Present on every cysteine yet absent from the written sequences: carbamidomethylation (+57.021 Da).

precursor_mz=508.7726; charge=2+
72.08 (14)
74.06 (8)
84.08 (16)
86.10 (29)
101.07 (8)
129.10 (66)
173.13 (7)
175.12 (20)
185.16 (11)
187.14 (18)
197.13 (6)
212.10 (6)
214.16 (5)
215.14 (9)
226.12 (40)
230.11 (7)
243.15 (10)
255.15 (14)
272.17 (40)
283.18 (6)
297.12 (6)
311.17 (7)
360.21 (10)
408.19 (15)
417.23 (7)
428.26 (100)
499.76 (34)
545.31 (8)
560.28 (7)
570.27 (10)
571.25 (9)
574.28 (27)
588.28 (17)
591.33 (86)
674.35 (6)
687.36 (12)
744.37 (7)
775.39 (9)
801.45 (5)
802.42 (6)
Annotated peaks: 175.12 = y1, 545.31 = y4, 674.35 = y5, 775.39 = y6, 101.07 = a1, 214.16 = a2, 499.76 = p-H2O^2, 74.06 = Imm-T, 86.10 = Imm-L/I
Candidate: QLTEEIQR
Estimated confidence: secure
Modifications: none | Precursor error: +0.8 ppm | Cleavages seen: 4 of 7 | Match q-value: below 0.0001 | Species: Pseudomonas aeruginosa | Precursor neutral mass: 1015.531 Da | Residues whose order the peaks leave open: Q1-L2, E5-Q7

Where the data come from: The sample comes from Pseudomonas aeruginosa PAO1. Experimental condition: strain: PAO1; material: cell lysate; medium: iron-starvation medium. Protease: trypsin. The experiment used Q Exactive as its mass spectrometer.